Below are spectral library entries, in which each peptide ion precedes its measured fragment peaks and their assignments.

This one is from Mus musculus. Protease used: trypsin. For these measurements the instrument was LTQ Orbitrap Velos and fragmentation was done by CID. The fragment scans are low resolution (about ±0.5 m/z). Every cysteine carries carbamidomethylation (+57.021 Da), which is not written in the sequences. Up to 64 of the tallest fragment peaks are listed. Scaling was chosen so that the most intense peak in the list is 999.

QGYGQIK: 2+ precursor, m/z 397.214
129.1 [27] "y1-H2O"
130.2 [31]
147.1 [62] "y1"
159.2 [31]
184.1 [24]
185.1 [101]
187.2 [18]
203.1 [43]
231.1 [73]
255.1 [21]
260.3 [21] "y2"
282.3 [999]
283.4 [23]
323.2 [27]
324.2 [25]
325.3 [19]
331.2 [33] "b3-H2O"
335.7 [22]
338.9 [62]
339.9 [913]
340.8 [22]
352.6 [69]
353.4 [32]
356.2 [25]
359.7 [72]
361.5 [66]
367.1 [17]
374.2 [18]
379.2 [46]
380.1 [55]
381.1 [16]
383.0 [19]
385.3 [38]
388.5 [603] "precursor-H2O(2+)"
389.3 [131]
390.7 [90]
391.5 [52]
416.4 [66]
417.4 [34]
424.4 [17]
435.3 [44]
455.1 [18]
459.8 [38]
460.4 [16]
467.2 [16]
508.4 [18]
534.3 [74] "b5"
535.2 [27] "b5 M+1"
545.3 [49]
546.4 [30]
553.3 [17]
563.4 [266]
564.4 [74]
605.4 [16]
606.4 [76]
607.4 [40]
608.3 [22]
619.4 [41]
647.3 [130] "b6"
648.4 [61]
665.3 [36] "y6"
686.4 [20]
704.4 [34]
705.4 [17]
Assignment confidence: 85%

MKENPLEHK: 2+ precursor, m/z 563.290
260.1 [73] "b2"
266.2 [53] "y2-H2O"
284.3 [101] "y2"
339.8 [46]
371.3 [45] "b3-H2O"
373.3 [72]
389.4 [81]
434.7 [80]
474.9 [157]
476.1 [65]
484.3 [58]
486.2 [76] "b4-NH3"
490.3 [94] "b8(2+)"
496.0 [57]
497.2 [56]
498.2 [61]
499.2 [145]
509.6 [117]
510.2 [61]
510.8 [128]
517.4 [61]
519.0 [90]
525.8 [54]
526.5 [92]
528.5 [52]
530.9 [54]
531.6 [82]
534.4 [68]
535.6 [47]
540.2 [64]
545.0 [153]
545.7 [176]
546.4 [177]
547.4 [107]
549.8 [162]
551.3 [91]
552.0 [59]
554.1 [581] "precursor-H2O(2+)"
554.9 [999]
555.8 [182]
556.7 [332]
600.4 [61] "b5"
623.4 [169] "y5"
679.6 [105]
713.4 [45] "b6"
719.5 [80]
726.2 [60]
734.7 [150]
735.5 [54]
737.6 [163]
738.6 [94]
743.6 [230]
754.4 [67]
771.4 [56]
842.4 [208] "b7"
843.5 [48] "b7 M+1"
848.6 [99]
849.5 [79]
866.5 [418] "y7"
867.5 [154] "y7 M+1"
868.5 [66]
979.5 [121] "b8"
980.4 [76] "b8 M+1"
997.5 [96]
Assignment confidence: 99%